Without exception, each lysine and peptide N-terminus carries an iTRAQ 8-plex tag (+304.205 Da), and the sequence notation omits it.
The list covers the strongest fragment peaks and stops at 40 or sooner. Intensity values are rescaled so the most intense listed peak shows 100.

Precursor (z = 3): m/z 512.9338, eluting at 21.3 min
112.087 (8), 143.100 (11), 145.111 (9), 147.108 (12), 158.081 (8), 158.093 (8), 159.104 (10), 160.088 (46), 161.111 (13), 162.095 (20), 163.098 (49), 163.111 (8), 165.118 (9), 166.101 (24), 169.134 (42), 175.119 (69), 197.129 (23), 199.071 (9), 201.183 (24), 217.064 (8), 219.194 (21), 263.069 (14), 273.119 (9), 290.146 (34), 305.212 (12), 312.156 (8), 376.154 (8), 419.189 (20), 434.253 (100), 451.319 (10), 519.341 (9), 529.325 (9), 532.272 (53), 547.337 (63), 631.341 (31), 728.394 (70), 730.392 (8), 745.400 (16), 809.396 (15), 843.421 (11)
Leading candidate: ELM[Oxidation]DPVIEDR (99%)
Modifications: oxidation on M3 | Matched intensity: 68% | Bond coverage: 9 of 9 | Observed mass: 1535.780 Da
Peak labels:
112.087 8 Imm-R-NH3
143.100 11 none
145.111 9 none
147.108 12 none
158.081 8 none
158.093 8 y1-NH3
159.104 10 none
160.088 46 none
161.111 13 none
162.095 20 none
163.098 49 none
163.111 8 none
165.118 9 none
166.101 24 none
169.134 42 PV-CO internal
175.119 69 y1
197.129 23 PV internal
199.071 9 none
201.183 24 none
217.064 8 none
219.194 21 none
263.069 14 M[Oxidation]D internal
273.119 9 y2-NH3
290.146 34 y2
305.212 12 whole tag
312.156 8 DPV internal
376.154 8 LM[Oxidation]D internal
419.189 20 y3
434.253 100 b1
451.319 10 none
519.341 9 a2
529.325 9 b2-H2O
532.272 53 y4
547.337 63 b2
631.341 31 y5
728.394 70 y6
730.392 8 none
745.400 16 b4-CH4SO
809.396 15 b4
843.421 11 y7

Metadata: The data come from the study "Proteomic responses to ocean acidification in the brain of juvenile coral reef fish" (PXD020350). Biological source: Acanthochromis polyacanthus. Conditions of this sample: material: whole brain; time: juvenile, 5 weeks old; extract: protein, tryptic peptides, SCX fractionated; mixed channels: control and elevated CO2 (short-term, long-term, inter-generational) for sensitive and tolerant parental phenotypes. The sample was digested using trypsin. Instrument: Q Exactive HF.